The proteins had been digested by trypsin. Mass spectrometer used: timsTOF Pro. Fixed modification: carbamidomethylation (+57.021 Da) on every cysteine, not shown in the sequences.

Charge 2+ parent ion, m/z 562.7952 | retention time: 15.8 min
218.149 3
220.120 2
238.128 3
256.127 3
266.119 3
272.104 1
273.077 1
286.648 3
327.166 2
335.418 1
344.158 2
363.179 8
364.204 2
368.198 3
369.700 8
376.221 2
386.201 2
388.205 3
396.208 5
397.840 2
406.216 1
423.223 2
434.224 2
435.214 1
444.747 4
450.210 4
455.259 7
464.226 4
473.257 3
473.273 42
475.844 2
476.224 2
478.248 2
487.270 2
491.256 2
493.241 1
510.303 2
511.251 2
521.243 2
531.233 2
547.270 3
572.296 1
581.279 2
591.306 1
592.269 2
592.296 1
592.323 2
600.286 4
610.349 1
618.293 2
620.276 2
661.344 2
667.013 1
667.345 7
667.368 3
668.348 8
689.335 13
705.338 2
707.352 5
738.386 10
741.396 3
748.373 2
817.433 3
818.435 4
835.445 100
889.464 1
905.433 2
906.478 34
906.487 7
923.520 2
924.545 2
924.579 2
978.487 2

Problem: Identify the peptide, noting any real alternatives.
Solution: AFAPAGHPSAAK
Certainty: 99%

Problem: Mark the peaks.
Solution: 218.149 y2; 376.221 y4; 473.273 y5; 667.345 y7; 738.386 y8; 369.700 y8++; 835.445 y9; 906.478 y10; 978.487 b11; 455.259 y5-H2O; 592.323 y6-H2O; 817.433 y9-H2O; 889.464 y10-NH3; 327.166 int. PSAA; 363.179 int. PAGH

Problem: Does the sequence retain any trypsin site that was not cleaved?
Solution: Zero missed sites.

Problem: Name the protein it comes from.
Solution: Aminopeptidase (CCNA_02933, A0A0H3CBT6), residues 560 to 571.

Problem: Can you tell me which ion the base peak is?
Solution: The peak at m/z 835.445 comes from y9, that is, the last 9 residues (PAGHPSAAK), charge 1+.

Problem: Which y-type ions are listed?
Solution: y2, y4, y5, y7, y8, y9 and y10.